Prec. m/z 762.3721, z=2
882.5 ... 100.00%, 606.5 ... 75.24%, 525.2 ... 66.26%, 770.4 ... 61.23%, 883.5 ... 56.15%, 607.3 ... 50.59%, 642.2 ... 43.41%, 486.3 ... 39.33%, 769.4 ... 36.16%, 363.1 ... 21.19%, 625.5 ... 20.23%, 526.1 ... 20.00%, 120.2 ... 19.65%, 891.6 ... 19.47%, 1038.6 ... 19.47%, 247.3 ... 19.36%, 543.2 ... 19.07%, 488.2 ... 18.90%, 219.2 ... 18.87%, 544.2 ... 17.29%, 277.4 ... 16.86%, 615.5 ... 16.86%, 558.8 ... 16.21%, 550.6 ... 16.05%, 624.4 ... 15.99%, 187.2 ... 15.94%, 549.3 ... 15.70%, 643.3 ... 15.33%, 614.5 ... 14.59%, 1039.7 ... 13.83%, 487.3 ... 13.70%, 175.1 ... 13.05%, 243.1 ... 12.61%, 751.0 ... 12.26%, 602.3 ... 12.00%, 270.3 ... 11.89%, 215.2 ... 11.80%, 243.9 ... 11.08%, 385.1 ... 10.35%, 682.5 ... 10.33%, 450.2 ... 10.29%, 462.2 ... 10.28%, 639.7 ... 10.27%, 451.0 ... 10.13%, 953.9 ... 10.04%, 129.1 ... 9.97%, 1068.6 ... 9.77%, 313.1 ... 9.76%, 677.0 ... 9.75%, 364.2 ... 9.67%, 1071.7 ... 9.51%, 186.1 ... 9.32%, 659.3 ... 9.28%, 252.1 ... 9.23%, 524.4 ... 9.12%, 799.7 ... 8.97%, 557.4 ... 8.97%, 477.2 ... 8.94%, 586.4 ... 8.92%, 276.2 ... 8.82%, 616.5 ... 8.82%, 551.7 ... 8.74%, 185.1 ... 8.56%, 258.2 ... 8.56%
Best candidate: (pyro)-QSGETGVLYGSVSTR
P(correct): 0.99
Precursor mass error: +2.2 ppm
Backbone bonds with an ion: 11 of 14
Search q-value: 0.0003
Protein match: Large ribosomal subunit protein bL9 (rplI, A9W8G1)
Residues: 82-96
Protein's organism: Methylorubrum extorquens
Identified fragments:
- 175.1: y1
- 276.2: y2
- 363.1: y3
- 462.2: y4
- 549.3: y5
- 606.5: y6
- 769.4: y7
- 882.5: y8
- 1038.6: y10
- 385.1: b4
- 486.3: b5
- 543.2: b6
- 642.2: b7
- 258.2: y2-H2O
- 525.2: b6-H2O
- 624.4: b7-H2O
- 487.3: b5 M+1
- 643.3: b7 M+1
- 883.5: y8 M+1
- 1039.7: y10 M+1

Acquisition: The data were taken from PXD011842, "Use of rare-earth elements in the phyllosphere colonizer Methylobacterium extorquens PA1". Source species: Methylorubrum extorquens PA1. Conditions of this sample: strain: PA1; material: bacterial cells. Digestion was done with trypsin. MS2 spectra: HCD, acquired on Orbitrap Fusion. MS2 resolution: low (0.5 m/z tolerance).